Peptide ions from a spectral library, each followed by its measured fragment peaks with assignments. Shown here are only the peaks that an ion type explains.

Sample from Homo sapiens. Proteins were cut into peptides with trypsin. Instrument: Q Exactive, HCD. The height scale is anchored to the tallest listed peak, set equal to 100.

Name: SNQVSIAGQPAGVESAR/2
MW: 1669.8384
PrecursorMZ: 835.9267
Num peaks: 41
101.071 56 imm. Q
112.087 6 imm. R-NH3
129.066 4 internal AG
158.092 7 y1-NH3+
175.119 37 y1+
183.113 5 internal SI-H2O
185.056 7 b2-NH3+
200.139 10 internal QV-CO
201.123 5 internal SI
202.082 29 b2+
217.082 6 internal ES
226.119 4 internal QP
228.134 9 internal QV
243.108 12 internal NQ
297.156 9 internal QPA
302.146 4 a3+
313.114 18 b3-NH3+
325.187 5 internal PAGV
330.141 56 b3+
333.187 16 y3+
342.178 4 internal NQV
401.217 6 a4+
412.182 6 b4-NH3+
429.208 20 b4+
454.231 5 internal PAGVE
462.227 12 y4+
498.231 6 b5-H2O+
516.239 6 b5+
611.313 9 b6-H2O+
618.322 10 y6+
629.325 5 b6+
769.380 11 y8-NH3+
786.410 100 y8+
897.440 5 y9-NH3+
914.469 9 y9+
954.463 5 y10-NH3+
971.488 86 y10+
1042.528 91 y11+
1155.609 25 y12+
1242.644 82 y13+
1341.718 20 y14+
Conf.: secure, 99%

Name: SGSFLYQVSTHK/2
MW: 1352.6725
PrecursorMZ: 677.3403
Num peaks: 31
101.071 28 imm. Q
110.072 45 imm. H
120.081 100 imm. F
129.102 70 y1-H2O+
130.086 19 y1-NH3+
136.076 64 imm. Y
145.061 18 b2+
147.113 32 y1+
207.113 14 internal SF-CO
214.082 19 b3-H2O+
232.093 26 b3+
233.165 12 internal FL-CO
235.107 13 internal SF
239.115 9 internal TH
261.159 9 internal FL
266.161 10 y2-H2O+
284.171 21 y2+
292.129 12 internal YQ
351.167 10 a4+
361.150 23 b4-H2O+
379.163 9 b4+
385.219 12 y3+
464.253 7 a5+
472.249 22 y4+
492.245 7 b5+
571.320 30 y5+
681.374 8 y6-H2O+
682.349 13 y6-NH3+
699.376 13 y6+
862.440 52 y7+
975.528 21 y8+
Conf.: probable, 90%

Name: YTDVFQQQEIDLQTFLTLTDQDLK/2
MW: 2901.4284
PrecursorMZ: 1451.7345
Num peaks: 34
101.072 10 imm. Q
120.082 47 imm. F
129.103 12 y1-H2O+
136.077 38 imm. Y
147.114 9 y1+
217.084 8 internal TD
257.126 13 internal QQ
260.199 12 y2+
265.121 9 b2+
276.136 37 internal FQ
316.152 12 internal TDV
359.124 12 internal DQD
362.137 29 b3-H2O+
371.193 9 internal QEI
380.148 81 b3+
404.195 8 internal FQQ
451.222 33 a4+
479.219 25 b4+
503.286 37 y4+
608.278 11 b5-H2O+
618.313 45 y5+
626.280 27 b5+
701.349 10 y6-H2O+
719.363 100 y6+
832.449 48 y7+
933.497 71 y8+
1010.458 9 b8+
1046.571 34 y9+
1193.645 28 y10+
1294.704 45 y11+
1405.719 13 y12-NH3+
1422.738 11 y12+
1650.846 36 y14+
1763.940 23 y15+
Conf.: secure, 99%